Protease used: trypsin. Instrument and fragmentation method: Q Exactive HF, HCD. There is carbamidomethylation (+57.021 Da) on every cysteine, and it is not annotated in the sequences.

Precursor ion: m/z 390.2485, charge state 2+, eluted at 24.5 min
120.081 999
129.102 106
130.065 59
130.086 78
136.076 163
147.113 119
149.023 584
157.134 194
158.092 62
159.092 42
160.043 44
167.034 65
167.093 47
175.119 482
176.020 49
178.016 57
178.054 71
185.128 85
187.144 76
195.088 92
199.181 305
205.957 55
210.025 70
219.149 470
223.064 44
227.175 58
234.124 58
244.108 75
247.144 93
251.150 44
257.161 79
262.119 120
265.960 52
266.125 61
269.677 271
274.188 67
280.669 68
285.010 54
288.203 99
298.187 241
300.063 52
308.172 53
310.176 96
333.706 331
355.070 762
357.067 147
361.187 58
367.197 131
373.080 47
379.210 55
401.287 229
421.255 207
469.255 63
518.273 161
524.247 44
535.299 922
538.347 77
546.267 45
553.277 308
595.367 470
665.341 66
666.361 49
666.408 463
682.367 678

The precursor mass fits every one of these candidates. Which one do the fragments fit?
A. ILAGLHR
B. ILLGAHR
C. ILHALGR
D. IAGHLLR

IAGHLLR, labeled D.

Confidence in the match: 95%
Peak assignments: 175.119 = y1 +R | 288.203 = y2 +L | 401.287 = y3 +L | 538.347 = y4 +H | 269.677 = y4²⁺ | 595.367 = y5 +G | 298.187 = y5²⁺ | 666.408 = y6 +A | 333.706 = y6²⁺ | 185.128 = b2 +IA | 379.210 = b4 +GH | 158.092 = y1-NH3 | 157.134 = a2 | 266.125 = int(AGH) | 308.172 = int(GHL) | 421.255 = int(GHLL)